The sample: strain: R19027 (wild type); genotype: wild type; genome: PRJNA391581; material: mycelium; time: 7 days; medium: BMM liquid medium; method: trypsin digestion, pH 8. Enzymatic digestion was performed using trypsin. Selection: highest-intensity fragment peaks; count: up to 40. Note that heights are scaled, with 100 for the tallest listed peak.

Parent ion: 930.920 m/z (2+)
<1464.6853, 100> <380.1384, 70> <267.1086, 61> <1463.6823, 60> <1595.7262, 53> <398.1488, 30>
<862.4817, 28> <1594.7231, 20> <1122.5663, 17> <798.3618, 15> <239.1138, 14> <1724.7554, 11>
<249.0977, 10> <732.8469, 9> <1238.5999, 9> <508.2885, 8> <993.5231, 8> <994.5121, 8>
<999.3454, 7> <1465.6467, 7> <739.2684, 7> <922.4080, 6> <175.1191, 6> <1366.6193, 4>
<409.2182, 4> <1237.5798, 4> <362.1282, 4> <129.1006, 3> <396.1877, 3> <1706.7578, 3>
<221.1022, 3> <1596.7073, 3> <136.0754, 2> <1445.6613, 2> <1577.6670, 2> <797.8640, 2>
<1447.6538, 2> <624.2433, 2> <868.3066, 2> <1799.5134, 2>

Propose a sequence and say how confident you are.
HEMPEDEMPKEVAYR (confident, 99%)

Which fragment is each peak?
y1 175.1191 | y3 409.2182 | y4 508.2885 | y7 862.4817 | y8 993.5231 | y9 1122.5663 | y10 1237.5798 | y11 1366.6193 | y12 1463.6823 | y13 1594.7231 | y13²⁺ 797.8640 | b2 267.1086 | b3 398.1488 | b5 624.2433 | b6 739.2684 | b7 868.3066 | b8 999.3454 | y12-H2O 1445.6613 | y14-NH3 1706.7578 | b2-H2O 249.0977 | b3-H2O 380.1384 | a2 239.1138 | precursor-NH3²⁺ 922.4080 | immonium Y 136.0754 | y12+i 1464.6853

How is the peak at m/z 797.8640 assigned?
Peak at m/z 797.8640, assigned y13²⁺: the last 13 residues (MPEDEMPKEVAYR), charge 2+.

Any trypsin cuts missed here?
The number of missed sites is 1: after K10.

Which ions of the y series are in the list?
y1, y3, y4, y7, y8, y9, y10, y11, y12 and y13.